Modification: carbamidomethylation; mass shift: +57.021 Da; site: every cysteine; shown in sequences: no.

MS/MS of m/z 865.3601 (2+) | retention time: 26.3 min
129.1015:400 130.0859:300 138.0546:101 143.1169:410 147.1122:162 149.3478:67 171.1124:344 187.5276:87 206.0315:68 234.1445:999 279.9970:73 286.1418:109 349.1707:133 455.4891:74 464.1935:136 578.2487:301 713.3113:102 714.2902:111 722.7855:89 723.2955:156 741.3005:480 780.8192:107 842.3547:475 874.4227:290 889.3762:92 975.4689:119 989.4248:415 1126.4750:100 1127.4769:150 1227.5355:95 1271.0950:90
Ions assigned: 147.1122: y1 +K, 234.1445: y2 +S, 349.1707: y3 +D, 464.1935: y4 +D, 578.2487: y5 +N, 842.3547: y7 +TY, 1126.4750: y9 +HF, 1227.5355: y10 +T, 722.7855: y12^2+ +GC, 171.1124: b2 +AV, 286.1418: b3 +D, 741.3005: b7, 989.4248: b9 +FT, 129.1015: y1-18, 130.0859: y1-17, 714.2902: y12-17^2+, 723.2955: b7-18, 143.1169: a2
Plausible peptides:
- AVDGCTHFTYNDDSK	near certain
Error: +0.4 ppm; Cleavages seen: 12 of 14; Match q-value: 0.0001; Neutral mass: 1728.706 Da

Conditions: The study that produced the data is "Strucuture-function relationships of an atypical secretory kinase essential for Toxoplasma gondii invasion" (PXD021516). The origin of the sample is Toxoplasma gondii GT1. The protease used was trypsin. The spectra were recorded on Q Exactive Plus.